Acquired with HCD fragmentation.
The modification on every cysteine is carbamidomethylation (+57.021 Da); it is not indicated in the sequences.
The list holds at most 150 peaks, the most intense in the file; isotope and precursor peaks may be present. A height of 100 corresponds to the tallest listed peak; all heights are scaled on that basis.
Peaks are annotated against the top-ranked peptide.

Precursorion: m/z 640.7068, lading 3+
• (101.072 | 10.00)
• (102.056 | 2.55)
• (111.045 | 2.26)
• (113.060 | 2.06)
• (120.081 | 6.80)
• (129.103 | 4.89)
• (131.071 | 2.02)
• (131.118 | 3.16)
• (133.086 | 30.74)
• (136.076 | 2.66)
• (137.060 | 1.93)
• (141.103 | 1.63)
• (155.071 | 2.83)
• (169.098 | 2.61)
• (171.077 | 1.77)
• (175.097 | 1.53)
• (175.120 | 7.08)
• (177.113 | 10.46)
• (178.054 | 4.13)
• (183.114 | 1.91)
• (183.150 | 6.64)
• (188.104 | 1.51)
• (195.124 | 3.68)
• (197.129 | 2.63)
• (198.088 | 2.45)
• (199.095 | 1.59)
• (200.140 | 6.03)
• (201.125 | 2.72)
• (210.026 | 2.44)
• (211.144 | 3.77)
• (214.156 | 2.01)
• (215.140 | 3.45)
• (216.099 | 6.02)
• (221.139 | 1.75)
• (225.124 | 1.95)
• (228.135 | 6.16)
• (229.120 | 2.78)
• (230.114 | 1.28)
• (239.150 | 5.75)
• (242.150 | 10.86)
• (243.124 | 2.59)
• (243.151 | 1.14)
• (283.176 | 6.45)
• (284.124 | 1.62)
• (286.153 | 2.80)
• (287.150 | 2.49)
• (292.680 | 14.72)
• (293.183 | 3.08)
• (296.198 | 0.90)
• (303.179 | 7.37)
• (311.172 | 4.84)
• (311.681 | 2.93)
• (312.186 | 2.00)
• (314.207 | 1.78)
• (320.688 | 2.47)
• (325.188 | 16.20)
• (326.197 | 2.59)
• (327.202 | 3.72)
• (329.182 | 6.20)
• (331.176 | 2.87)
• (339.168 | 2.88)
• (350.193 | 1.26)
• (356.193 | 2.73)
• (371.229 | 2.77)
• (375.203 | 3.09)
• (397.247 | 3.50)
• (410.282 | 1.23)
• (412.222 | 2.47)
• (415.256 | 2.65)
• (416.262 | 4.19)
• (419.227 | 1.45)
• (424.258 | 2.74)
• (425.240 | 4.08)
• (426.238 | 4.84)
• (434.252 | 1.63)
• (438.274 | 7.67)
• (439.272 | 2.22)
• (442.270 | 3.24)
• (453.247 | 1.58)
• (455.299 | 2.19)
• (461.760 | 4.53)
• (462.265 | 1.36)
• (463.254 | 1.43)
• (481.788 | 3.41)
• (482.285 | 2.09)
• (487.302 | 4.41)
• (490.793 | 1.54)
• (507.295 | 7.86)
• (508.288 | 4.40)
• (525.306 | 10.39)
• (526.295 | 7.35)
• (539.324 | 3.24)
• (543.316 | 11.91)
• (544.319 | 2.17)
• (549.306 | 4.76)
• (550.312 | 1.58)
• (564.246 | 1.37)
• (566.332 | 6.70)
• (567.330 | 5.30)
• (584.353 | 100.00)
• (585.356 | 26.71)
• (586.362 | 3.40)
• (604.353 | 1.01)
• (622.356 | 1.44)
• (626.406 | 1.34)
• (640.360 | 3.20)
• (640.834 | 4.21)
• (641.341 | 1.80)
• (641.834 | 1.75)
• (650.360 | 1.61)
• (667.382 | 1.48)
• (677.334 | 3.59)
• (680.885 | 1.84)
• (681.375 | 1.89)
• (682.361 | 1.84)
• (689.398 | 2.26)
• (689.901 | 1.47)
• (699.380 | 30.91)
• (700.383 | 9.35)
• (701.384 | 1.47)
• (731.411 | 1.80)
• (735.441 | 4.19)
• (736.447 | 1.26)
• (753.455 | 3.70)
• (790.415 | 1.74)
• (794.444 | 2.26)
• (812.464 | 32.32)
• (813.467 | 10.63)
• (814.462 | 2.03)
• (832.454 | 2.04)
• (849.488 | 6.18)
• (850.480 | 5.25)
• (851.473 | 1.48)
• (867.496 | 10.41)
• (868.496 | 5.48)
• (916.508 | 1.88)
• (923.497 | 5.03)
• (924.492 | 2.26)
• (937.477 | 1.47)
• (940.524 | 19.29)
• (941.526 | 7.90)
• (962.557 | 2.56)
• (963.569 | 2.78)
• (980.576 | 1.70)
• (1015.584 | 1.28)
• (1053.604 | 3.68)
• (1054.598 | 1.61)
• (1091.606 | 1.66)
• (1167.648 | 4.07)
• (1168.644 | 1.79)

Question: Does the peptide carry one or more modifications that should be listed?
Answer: No modification to report.

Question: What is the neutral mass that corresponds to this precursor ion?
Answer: 1919.099 Da. Working: subtract the proton mass 1.00728 from the m/z, then multiply by 3.

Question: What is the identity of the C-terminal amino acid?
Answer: That is arginine (R).

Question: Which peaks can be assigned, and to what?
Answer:
mz,ion
175.120,y1
303.179,y2
416.262,y3
487.302,y4
584.353,y5
292.680,y5^2
699.380,y6
350.193,y6^2
812.464,y7
940.524,y8
1053.604,y9
1167.648,y10
689.398,y12^2
216.099,b2
329.182,b3
442.270,b4
543.316,b5
753.455,b7
867.496,b8
980.576,b9
286.153,y2-17
681.375,y6-18
682.361,y6-17
923.497,y8-17
461.760,y8-18^2
680.885,y12-17^2
731.411,y13-17^2
198.088,b2-18
311.172,b3-18
424.258,b4-18
425.240,b4-17
525.306,b5-18
622.356,b6-18
735.441,b7-18
849.488,b8-18
1091.606,b10-17
101.072,a1
188.104,a2
141.103,int PA-28
169.098,int PA
183.114,int SL-18
183.150,int PL-28
197.129,int LT-18
200.140,int LN-28
201.125,int SL
211.144,int PL
214.156,int LQ-28
215.140,int LT
228.135,int LN
229.120,int ID
242.150,int LQ
284.124,int DPA
296.198,int SLL-18
314.207,int SLL
325.188,int PLN
356.193,int NLQ
415.256,int SLLT
426.238,int TPLN
438.274,int PLNL
566.332,int PLNLQ
293.183,y5^2 M+1
462.265,y8-18^2 M+1
544.319,b5 M+1
585.356,y5 M+1
586.362,y5 M+2
689.901,y12^2 M+1
700.383,y6 M+1
701.384,y6 M+2
736.447,b7-18 M+1
813.467,y7 M+1
868.496,b8 M+1
924.492,y8-17 M+1
941.526,y8 M+1
1054.598,y9 M+1
1168.644,y10 M+1

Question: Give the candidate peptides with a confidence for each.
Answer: QSLLTPLNLQIDPAIQR (very high)

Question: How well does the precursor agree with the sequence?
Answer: Error in ppm: +7.6 (calculated m/z 640.7019).

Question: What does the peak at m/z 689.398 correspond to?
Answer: The signal at m/z 689.398 corresponds to y12^2, namely the last 12 residues (PLNLQIDPAIQR), charge 2+.

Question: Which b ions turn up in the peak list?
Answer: b2, b3, b4, b5, b7, b8 and b9.

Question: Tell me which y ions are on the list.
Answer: y1, y2, y3, y4, y5, y6, y7, y8, y9, y10 and y12.